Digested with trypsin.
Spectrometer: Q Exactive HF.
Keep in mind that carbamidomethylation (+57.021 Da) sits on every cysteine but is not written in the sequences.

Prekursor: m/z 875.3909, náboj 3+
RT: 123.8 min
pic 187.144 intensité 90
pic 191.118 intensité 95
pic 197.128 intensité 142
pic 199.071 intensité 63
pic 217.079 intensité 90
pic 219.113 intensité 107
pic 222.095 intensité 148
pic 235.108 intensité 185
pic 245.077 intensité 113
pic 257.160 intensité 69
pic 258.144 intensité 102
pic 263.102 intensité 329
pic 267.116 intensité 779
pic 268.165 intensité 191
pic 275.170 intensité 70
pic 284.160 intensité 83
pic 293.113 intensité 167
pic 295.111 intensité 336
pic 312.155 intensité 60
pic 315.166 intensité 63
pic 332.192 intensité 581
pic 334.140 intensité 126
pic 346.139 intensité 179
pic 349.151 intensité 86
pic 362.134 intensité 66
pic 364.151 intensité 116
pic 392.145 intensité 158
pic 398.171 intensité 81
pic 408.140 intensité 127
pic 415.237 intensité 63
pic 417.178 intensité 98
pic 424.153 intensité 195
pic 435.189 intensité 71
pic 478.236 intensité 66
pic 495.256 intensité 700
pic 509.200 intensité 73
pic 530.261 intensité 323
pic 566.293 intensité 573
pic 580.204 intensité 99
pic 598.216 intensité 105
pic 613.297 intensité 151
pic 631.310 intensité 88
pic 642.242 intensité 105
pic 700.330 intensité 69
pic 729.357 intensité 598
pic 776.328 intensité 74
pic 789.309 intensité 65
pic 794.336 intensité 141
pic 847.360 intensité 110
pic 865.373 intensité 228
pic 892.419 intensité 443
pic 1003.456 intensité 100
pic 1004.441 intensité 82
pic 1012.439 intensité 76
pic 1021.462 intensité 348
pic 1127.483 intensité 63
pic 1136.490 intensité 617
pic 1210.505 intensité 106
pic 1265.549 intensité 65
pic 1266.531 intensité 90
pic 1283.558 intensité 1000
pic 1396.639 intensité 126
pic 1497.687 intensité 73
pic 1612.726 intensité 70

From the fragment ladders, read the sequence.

For the precursor at m/z 875.3909 in charge state 3+, the neutral mass is 2623.151 Da.

For the y series, read from the C-terminus and start from water plus a proton (19.018):
y2 275.170: +256.152 = a gap that may be K + Q (this step gives no order)
y3 332.192: +57.022 = G
y4 495.256: +163.064 = Y
y5 566.293: +71.037 = A
y6 729.357: +163.064 = Y
y7 892.419: +163.062 = Y
y8 1021.462: +129.043 = E
y9 1136.490: +115.028 = D
y10 1283.558: +147.068 = F
y11 1396.639: +113.081 = L/I
y12 1497.687: +101.048 = T
y13 1612.726: +115.039 = D
Last y -> MH+ (whole peptide): 1011.43 = a stretch of undetermined residues

Starting from a proton (1.007), the b series reads from the N-terminus:
b2 295.111: +294.104 = a gap that may be F + M(+15.99), or M + Y (this step gives no order)
b3 424.153: +129.042 = E
b5 598.216: +174.063 = tentatively S + S
b7 794.336: +196.120 = a gap that may be P + V (this step gives no order)
b8 865.373: +71.037 = A
b9 1012.439: +147.066 = F

These singly charged ions give only part of the sequence: [294.104 Da]E[174.063 Da][196.120 Da]AFDTLFDEYYAYG[256.152 Da]. Each L may be isoleucine.

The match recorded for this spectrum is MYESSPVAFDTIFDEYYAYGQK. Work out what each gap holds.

The gap of 294.104 is MY, calculated 294.104.
The gap of 174.063 is SS, calculated 174.064.
The gap of 196.120 is PV, calculated 196.121.
The gap of 256.152 is QK, calculated 256.154.
Calculated mass 2623.146 Da; observed 2623.151 Da.

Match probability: 99%
Fragment matches: {"275.170": "y2", "332.192": "y3", "495.256": "y4", "566.293": "y5", "729.357": "y6", "892.419": "y7", "1021.462": "y8", "1136.490": "y9", "1283.558": "y10", "1396.639": "y11", "1497.687": "y12", "1612.726": "y13", "295.111": "b2", "424.153": "b3", "598.216": "b5", "794.336": "b7", "865.373": "b8", "1012.439": "b9", "257.160": "y2-18", "258.144": "y2-17", "315.166": "y3-17", "1003.456": "y8-18", "1004.441": "y8-17", "1265.549": "y10-18", "1266.531": "y10-17", "580.204": "b5-18", "776.328": "b7-18", "847.360": "b8-18", "1210.505": "b11-18", "267.116": "a2", "191.118": "int(AF-28)", "197.128": "int(PV)", "219.113": "int(AF)", "235.108": "int(YA)", "245.077": "int(DE)", "263.102": "int(FD)", "268.165": "int(PVA)", "284.160": "int(SPV)", "293.113": "int(YE)", "334.140": "int(AFD)", "346.139": "int(FDT-18)", "349.151": "int(YGQ)", "364.151": "int(FDT)", "392.145": "int(FDE)", "398.171": "int(YYA)", "408.140": "int(DEY)", "415.237": "int(PVAF)", "435.189": "int(AFDT)", "530.261": "int(PVAFD)", "631.310": "int(PVAFDT)"}